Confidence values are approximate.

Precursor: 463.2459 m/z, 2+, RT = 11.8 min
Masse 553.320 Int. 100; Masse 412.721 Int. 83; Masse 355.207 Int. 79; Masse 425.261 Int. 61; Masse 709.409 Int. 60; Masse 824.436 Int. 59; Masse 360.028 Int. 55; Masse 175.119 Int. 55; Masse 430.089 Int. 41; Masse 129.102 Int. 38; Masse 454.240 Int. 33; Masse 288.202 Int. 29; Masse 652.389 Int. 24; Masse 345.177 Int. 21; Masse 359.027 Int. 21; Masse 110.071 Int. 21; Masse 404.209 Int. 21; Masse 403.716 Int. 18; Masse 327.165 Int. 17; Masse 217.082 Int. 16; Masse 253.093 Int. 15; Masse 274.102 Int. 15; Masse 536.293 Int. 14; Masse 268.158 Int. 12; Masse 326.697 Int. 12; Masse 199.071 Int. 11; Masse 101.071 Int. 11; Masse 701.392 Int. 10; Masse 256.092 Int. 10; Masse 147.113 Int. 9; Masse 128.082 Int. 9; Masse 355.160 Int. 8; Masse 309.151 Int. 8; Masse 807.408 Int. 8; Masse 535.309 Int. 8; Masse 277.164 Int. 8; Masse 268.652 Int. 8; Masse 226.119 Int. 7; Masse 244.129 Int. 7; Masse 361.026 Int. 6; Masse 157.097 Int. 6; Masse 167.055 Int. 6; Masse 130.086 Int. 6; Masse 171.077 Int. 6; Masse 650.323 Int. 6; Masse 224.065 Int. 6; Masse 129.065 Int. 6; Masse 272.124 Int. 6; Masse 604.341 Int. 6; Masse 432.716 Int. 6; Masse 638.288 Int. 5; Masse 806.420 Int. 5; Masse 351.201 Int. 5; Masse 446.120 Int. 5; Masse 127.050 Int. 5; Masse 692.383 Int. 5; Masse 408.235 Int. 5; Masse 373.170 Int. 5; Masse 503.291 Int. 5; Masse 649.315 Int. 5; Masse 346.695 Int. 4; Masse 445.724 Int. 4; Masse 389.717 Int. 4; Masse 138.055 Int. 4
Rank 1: TN(deam)GVQHIR (prob. 99%)
Modifications: deamidation on N2 | Molecular formula: C38H64N14O13 | Error: -0.5 ppm | Explained intensity: 72% | Backbone bonds with an ion: 7 of 7 | Precursor neutral mass: 924.477 Da | Order not fixed by the main ion series: none
Peak labels: y4 = 553.320, y7^2 = 412.721, y6^2 = 355.207, y3 = 425.261, y6 = 709.409, y7 = 824.436, y1 = 175.119, int(GV-28) = 129.102, prec-18^2 = 454.240, y2 = 288.202, y5 = 652.389, a4 = 345.177, imm(H) = 110.071, y7-17^2 = 404.209, b2 = 217.082, b3 = 274.102, y4-17 = 536.293, y5^2 = 326.697, b2-18 = 199.071, imm(Q) = 101.071, b3-18 = 256.092, b4-18 = 355.160, y7-17 = 807.408, y4-18 = 535.309, y4^2 = 277.164, y4-17^2 = 268.652, int(GV) = 157.097, int(N(deam)GV) = 272.124, b6 = 638.288, y6-17 = 692.383, y3-17 = 408.235, b4 = 373.170, y6-17^2 = 346.695

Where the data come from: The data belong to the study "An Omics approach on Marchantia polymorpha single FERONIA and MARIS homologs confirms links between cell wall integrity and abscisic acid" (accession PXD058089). The sample comes from Marchantia polymorpha. Protease for the digest: trypsin. Instrument: Q Exactive Plus; fragmentation: HCD.